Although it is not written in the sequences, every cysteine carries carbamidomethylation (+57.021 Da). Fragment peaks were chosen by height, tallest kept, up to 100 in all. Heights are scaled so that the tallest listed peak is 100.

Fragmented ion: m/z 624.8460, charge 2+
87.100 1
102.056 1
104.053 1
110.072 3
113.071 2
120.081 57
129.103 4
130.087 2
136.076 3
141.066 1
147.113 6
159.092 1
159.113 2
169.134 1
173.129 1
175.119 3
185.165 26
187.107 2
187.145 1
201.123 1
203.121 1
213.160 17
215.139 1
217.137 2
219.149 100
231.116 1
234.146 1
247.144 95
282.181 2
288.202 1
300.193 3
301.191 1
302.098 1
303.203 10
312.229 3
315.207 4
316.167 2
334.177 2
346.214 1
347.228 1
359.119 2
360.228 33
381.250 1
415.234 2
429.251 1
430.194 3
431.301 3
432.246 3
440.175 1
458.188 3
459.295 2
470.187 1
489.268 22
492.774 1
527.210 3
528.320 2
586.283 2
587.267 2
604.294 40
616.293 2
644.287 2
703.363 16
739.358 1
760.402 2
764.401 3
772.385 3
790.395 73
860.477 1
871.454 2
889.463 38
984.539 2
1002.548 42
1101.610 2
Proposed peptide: FVLVSVN[Deamidated]GEGVK [almost certain, 99%]
Molecular formula: C57H93N13O18 | Calculated mass: 1247.6762 Da | Precursor mass error: +1.0 ppm | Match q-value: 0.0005 | Protein: Heat shock protein HslJ (hslJ, A0A6L9JQ13) | Position in protein: 35-46 | Taxon: Photorhabdus laumondii | Observed mass: 1247.677 Da
Marked peaks: y1 147.113 | y3 303.203 | y4 432.246 | y5 489.268 | y6 604.294 | y7 703.363 | y8 790.395 | y9 889.463 | y10 1002.548 | y11 1101.610 | b2 247.144 | b3 360.228 | b4 459.295 | y1-H2O 129.103 | y1-NH3 130.087 | y6-H2O 586.283 | y6-NH3 587.267 | y8-H2O 772.385 | y9-H2O 871.454 | y10-H2O 984.539 | y10-H2O^2 492.774 | b5-H2O 528.320 | a2 219.149 | a4 431.301 | internal-VS-CO 159.113 | internal-VL-CO 185.165 | internal-VS 187.107 | internal-VL 213.160 | internal-LVS-H2O 282.181 | internal-LVS 300.193 | internal-N[Deamidated]GE 302.098 | internal-VLV 312.229 | internal-N[Deamidated]GEG 359.119 | imm(E) 102.056 | imm(F) 120.081 | internal-LVS+i 301.191

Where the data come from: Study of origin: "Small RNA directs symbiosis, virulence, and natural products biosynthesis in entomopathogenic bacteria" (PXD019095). The sample derives from Photorhabdus laumondii. Cell pellets lysed in deoxycholate buffer, reduced with TCEP, alkylated with chloroacetamide, trypsin digested, desalted on C18 spin columns; nanoLC C18 30 min gradient on Q Exactive Plus, label-free quantification. The peptides result from digestion with trypsin.